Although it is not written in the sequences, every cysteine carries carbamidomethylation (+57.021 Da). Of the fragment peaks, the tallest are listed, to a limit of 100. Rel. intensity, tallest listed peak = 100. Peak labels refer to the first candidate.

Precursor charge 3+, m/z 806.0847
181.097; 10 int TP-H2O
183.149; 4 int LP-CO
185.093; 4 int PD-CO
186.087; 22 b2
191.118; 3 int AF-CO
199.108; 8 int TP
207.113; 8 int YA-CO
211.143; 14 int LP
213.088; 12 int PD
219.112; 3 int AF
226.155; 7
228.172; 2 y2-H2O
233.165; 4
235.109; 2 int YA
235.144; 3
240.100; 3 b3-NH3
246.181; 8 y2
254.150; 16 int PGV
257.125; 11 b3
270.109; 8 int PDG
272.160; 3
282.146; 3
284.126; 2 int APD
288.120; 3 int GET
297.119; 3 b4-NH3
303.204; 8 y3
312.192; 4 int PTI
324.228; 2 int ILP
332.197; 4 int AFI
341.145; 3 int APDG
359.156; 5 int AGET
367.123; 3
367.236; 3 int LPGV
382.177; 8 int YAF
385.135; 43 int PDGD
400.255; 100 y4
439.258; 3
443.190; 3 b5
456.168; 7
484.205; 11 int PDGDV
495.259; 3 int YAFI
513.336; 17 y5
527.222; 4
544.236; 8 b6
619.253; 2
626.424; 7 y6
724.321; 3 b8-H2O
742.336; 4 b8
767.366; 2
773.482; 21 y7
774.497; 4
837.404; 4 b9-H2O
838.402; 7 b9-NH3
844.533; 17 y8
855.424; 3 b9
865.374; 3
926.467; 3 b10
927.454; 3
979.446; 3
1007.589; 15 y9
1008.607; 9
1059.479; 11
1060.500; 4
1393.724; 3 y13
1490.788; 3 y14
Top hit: NAAGETPTIAPDGDVYAFILPGVK
How sure: almost certain, 99%
Modified residues: none
Elemental formula: C110H170N26O35
Calculated mass: 2415.2322 Da
Share of listed intensity explained: 85%
Residues whose order the peaks leave open: N1-A2, G4-E5, P7-T8, D12-V15, V23-K24

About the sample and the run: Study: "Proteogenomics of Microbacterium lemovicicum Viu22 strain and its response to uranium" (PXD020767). Source organism: Microbacterium sp. LEw-1055. The sample: strain: Viu22. The enzyme used for digestion was trypsin. Mass spectrometer: Q Exactive HF.